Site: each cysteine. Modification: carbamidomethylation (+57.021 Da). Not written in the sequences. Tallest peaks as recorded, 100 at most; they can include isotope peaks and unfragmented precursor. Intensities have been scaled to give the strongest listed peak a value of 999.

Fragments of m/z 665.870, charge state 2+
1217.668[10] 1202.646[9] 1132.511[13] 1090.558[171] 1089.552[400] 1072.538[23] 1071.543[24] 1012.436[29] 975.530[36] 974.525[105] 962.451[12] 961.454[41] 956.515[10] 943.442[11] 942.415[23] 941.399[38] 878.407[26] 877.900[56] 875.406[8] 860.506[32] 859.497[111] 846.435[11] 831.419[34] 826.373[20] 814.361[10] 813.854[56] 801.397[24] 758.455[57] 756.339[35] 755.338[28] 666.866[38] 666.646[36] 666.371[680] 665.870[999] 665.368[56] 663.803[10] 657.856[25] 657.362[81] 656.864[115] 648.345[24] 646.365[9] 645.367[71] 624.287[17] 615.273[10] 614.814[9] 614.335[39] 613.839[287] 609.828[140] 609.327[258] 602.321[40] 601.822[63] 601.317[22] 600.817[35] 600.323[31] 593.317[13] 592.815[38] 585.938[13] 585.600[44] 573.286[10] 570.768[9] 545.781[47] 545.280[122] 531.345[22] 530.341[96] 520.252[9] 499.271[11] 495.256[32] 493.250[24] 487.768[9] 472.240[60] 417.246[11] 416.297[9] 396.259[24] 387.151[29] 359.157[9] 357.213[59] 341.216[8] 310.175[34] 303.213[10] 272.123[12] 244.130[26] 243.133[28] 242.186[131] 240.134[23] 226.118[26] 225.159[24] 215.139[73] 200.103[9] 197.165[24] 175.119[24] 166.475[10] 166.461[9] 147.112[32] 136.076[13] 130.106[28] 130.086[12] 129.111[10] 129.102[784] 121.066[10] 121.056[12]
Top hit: LKDDTLDNLRK (99%)
Backbone bonds with an ion: 10 of 10
Source protein: Uncharacterized protein (PSYICH_LOCUS9930, A0A9P0CXQ2)
Residues: 39-49
Species: Psylliodes chrysocephalus
Observed mass: 1329.725 Da
Order not fixed by the main ion series: none
Annotated peaks: 129.102 = y1-H2O, 130.086 = y1-NH3, 130.106 = y1-H2O iso1, 147.112 = y1, 215.139 = TL internal, 225.159 = b2-NH3, 242.186 = b2, 244.130 = KD internal, 303.213 = y2, 357.213 = b3, 359.157 = KDD internal, 416.297 = y3, 472.240 = b4, 487.768 = y8(2+), 530.341 = y4, 531.345 = y4 iso1, 545.280 = y9(2+), 545.781 = y9(2+) iso1, 573.286 = b5, 592.815 = b10(2+), 593.317 = b10(2+) iso1, 600.323 = y10-H2O(2+), 600.817 = y10-NH3(2+), 601.317 = y10-NH3(2+) iso1, 609.327 = y10(2+), 609.828 = y10(2+) iso1, 645.367 = y5, 646.365 = y5 iso1, 656.864 = p-H2O(2+), 657.362 = p-H2O(2+) iso1, 665.870 = p(2+), 666.371 = p(2+) iso1, 666.866 = p(2+) iso2, 758.455 = y6, 801.397 = b7, 859.497 = y7, 860.506 = y7 iso1, 956.515 = y8-H2O, 974.525 = y8, 975.530 = y8 iso1, 1071.543 = y9-H2O, 1072.538 = y9-H2O iso1, 1089.552 = y9, 1090.558 = y9 iso1

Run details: Species sampled: Psylliodes chrysocephalus. The sample: material: whole body, adult females (pool of 4). The digest was prepared with trypsin. Instrument: Q Exactive; fragmentation: HCD.